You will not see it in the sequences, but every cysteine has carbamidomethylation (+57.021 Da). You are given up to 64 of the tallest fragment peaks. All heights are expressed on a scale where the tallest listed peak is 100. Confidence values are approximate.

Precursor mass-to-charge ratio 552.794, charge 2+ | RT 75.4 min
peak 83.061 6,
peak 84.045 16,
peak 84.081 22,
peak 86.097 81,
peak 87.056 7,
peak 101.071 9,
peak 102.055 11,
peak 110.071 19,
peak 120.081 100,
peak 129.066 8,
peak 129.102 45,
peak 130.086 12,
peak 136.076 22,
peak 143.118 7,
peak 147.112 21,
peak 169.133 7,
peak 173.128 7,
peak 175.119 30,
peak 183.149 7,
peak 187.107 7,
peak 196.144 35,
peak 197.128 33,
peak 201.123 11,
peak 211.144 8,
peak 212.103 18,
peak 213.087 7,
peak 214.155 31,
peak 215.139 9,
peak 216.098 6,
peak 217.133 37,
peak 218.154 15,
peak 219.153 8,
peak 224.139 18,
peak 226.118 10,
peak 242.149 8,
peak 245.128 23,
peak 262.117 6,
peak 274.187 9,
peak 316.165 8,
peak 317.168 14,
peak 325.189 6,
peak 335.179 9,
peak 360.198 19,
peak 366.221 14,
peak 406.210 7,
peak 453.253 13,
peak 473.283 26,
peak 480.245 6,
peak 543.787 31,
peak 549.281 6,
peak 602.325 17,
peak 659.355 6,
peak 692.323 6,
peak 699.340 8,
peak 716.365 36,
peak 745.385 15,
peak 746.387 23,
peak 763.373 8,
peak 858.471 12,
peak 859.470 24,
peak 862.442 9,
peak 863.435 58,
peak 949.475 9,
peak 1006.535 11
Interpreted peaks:
- 84.05: E-H2O immonium
- 86.10: L/I immonium
- 87.06: N immonium
- 101.07: a1
- 102.06: E immonium
- 120.08: F immonium
- 175.12: y1
- 214.16: a2
- 224.14: b2-H2O
- 242.15: b2
- 262.12: int. FN
- 360.20: y3
- 473.28: y4
- 480.25: y8-NH3^2
- 543.79: parent-H2O^2
- 602.33: y5
- 699.34: y6-NH3
- 716.37: y6
- 745.39: b6
- 863.44: y7
Top candidate: QLFNEINAR
Assignment confidence: 99%
Formula: C48H77N15O15; Matched intensity: 47%; Backbone bonds with an ion: 6 of 8; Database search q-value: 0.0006; Termini: one end was not made by the enzyme; Residues whose order the peaks leave open: Q1-L2, N7-A8

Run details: Organism of origin: Mus musculus. Sample conditions: genotype: wild type. The proteins had been digested by trypsin. Mass spectrometer: Q Exactive Plus. Fragmentation method: HCD.